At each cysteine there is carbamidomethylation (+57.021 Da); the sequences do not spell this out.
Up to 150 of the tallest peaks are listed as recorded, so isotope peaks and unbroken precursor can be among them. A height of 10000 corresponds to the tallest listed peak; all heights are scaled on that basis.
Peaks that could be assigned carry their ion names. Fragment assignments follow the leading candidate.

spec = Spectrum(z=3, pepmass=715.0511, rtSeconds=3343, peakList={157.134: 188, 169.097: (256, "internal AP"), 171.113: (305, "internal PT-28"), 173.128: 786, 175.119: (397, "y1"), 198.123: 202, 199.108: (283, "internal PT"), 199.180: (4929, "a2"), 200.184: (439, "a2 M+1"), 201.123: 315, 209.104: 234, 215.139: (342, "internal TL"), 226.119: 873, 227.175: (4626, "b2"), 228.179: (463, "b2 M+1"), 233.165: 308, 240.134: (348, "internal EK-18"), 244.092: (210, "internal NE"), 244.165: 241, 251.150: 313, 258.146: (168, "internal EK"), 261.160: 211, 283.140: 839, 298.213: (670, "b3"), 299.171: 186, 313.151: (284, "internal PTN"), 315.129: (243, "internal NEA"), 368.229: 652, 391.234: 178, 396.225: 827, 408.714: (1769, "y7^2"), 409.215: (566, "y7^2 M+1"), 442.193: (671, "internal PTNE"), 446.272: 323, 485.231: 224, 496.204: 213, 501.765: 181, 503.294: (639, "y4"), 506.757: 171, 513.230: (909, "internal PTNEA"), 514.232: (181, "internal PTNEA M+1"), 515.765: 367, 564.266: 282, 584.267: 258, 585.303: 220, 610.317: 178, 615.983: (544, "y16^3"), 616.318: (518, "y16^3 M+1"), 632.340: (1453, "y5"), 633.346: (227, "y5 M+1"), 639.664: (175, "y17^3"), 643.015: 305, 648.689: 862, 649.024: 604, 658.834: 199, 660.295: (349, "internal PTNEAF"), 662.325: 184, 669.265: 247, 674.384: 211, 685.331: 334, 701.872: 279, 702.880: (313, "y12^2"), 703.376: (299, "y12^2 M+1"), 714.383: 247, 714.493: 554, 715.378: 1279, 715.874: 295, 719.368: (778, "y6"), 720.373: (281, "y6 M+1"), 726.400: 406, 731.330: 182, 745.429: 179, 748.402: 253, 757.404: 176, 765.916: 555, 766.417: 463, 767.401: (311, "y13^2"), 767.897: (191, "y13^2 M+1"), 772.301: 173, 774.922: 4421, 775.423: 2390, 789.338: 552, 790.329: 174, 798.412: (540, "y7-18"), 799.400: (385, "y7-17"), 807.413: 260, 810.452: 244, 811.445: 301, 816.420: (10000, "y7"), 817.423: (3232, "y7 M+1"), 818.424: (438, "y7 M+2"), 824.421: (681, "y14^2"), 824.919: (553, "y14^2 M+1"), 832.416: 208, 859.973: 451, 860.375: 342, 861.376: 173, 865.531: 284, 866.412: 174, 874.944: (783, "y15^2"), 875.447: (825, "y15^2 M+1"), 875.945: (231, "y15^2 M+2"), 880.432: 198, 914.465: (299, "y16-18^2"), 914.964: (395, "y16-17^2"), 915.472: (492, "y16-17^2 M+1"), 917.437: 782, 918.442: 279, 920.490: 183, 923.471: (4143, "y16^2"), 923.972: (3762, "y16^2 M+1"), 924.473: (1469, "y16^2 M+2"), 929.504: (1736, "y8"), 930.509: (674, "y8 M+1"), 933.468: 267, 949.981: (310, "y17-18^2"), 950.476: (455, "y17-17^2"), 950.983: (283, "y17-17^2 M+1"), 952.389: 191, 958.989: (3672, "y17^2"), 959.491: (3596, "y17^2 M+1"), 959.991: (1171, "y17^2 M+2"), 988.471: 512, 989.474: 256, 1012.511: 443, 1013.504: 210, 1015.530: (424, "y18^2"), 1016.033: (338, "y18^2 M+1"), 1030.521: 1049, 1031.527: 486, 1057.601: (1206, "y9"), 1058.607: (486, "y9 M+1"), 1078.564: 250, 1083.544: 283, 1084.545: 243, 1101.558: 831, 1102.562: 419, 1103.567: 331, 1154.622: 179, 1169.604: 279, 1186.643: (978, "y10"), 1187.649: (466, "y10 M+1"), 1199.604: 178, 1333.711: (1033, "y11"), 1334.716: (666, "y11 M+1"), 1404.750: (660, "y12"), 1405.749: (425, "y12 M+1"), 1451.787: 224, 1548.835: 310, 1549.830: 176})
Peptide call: LLAPTNEAFEKIPSETLNR - 0.99
Elemental formula: C95H155N25O31
Matched intensity: 67%
Cleavages seen: 16 of 18
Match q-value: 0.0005
From protein: Transforming growth factor-beta-induced protein ig-h3 (TGFBI, Q15582)
Position in protein: 277-295
Species: Homo sapiens
Observed mass: 2142.131 Da
Peptide ends: one end was not made by the enzyme
Stretches of unproven order: T16-N18

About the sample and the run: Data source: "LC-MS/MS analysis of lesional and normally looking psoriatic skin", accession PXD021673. Sample: Homo sapiens. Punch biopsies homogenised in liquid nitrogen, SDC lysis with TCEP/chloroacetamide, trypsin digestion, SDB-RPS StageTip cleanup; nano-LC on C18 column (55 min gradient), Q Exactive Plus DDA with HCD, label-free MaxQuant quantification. Sample conditions: material: healthy skin; clinical group: healthy volunteer. Digestion of the proteins employed trypsin. Ion dissociation was performed by HCD.